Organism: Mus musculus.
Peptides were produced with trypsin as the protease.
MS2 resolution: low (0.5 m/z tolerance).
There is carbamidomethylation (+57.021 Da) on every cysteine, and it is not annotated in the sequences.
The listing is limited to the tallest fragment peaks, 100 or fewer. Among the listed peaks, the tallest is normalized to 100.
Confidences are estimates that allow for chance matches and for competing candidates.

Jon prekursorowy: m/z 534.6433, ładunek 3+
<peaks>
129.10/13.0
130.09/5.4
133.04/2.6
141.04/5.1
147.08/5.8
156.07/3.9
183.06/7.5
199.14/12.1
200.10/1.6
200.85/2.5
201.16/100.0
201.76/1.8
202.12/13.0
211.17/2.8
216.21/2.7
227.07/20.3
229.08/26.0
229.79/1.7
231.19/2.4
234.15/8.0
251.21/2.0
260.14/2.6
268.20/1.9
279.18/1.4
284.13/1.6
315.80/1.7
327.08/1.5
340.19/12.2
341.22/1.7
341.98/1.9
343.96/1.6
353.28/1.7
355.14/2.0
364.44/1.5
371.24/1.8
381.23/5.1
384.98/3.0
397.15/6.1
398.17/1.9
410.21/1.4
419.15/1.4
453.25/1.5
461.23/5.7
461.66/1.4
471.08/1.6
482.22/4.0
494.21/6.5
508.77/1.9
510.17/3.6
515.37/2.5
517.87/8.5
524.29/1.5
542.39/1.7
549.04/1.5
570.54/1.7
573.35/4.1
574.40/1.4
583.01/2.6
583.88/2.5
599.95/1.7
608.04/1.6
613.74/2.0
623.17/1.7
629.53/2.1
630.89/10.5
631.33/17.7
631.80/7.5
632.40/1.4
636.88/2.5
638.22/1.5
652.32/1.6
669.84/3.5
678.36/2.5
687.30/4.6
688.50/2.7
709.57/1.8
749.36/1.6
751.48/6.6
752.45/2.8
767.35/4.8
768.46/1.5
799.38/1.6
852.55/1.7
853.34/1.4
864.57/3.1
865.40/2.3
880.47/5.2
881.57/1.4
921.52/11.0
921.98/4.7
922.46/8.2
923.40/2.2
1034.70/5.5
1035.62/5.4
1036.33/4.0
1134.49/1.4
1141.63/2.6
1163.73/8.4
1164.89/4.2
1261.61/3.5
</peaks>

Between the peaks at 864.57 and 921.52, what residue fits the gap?
It works out to 56.95, which fits glycine (G) (residue mass 57.02).

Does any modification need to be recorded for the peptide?
No, none to report.

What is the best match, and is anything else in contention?
DILPELGIKEIFSK, very strong

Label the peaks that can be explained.
129.10 y1-H2O | 147.08 y1 | 201.16 a2 | 216.21 y2-H2O | 229.08 b2 | 234.15 y2 | 381.23 y3 | 461.23 y8++ | 494.21 y4 | 517.87 y9++ | 573.35 y10-H2O++ | 631.33 y11++ | 687.30 y12++ | 751.48 y6 | 752.45 y6 iso1 | 864.57 y7 | 921.52 y8 | 1034.70 y9 | 1163.73 y10 | 1164.89 y10 iso1

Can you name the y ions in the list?
y1, y2, y3, y4, y6, y7, y8, y9, y10, y11 and y12.